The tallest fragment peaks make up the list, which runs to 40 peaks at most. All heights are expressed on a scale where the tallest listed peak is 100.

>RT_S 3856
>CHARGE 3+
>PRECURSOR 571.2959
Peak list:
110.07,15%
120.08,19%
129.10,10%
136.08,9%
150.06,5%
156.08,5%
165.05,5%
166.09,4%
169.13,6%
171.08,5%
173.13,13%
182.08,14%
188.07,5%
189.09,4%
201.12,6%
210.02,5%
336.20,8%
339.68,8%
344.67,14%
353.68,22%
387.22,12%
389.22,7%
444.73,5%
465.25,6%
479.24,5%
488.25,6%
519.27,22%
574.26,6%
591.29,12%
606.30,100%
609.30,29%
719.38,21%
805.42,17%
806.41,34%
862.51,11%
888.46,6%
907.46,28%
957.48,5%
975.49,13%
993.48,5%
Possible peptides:
1. VVHEGSPVTSISARSW 99%
Modifications: none; Molecular formula: C75H118N22O24; Theoretical neutral mass: 1710.8689 Da; Precursor mass error: -1.8 ppm; Matched intensity: 72%; Cleavages seen: 9 of 15; Taxon: Homo sapiens; Residues the ladder does not order: V1-H3, G5-S6, A13-W16
Annotation:
519.27,y4+
606.30,y5+ +S
719.38,y6+ +I
806.41,y7+ +S
907.46,y8+ +T
336.20,b3+ +VVH
465.25,b4+ +E
609.30,b6+ +GS
353.68,b7++ +P
805.42,b8+ +V
591.29,b6-H2O+
344.67,b7-H2O++
888.46,b9-H2O+
444.73,b9-H2O++
975.49,b10-H2O+
488.25,b10-H2O++
171.08,int TS-H2O
173.13,int VT-CO
189.09,int TS
201.12,int VT
110.07,immonium H

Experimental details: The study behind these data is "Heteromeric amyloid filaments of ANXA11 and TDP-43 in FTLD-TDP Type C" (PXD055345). Species sampled: Homo sapiens. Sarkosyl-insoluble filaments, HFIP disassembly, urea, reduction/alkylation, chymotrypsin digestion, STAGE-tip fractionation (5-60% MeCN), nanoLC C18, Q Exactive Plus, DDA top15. Experimental condition: material: prefrontal cortex, sarkosyl-insoluble filament extract; clinical group: FTLD-TDP type C; extract: sarkosyl-insoluble, chymotrypsin digest; fraction: 1. Enzyme: chymotrypsin. MS/MS on Q Exactive Plus, fragmentation by HCD.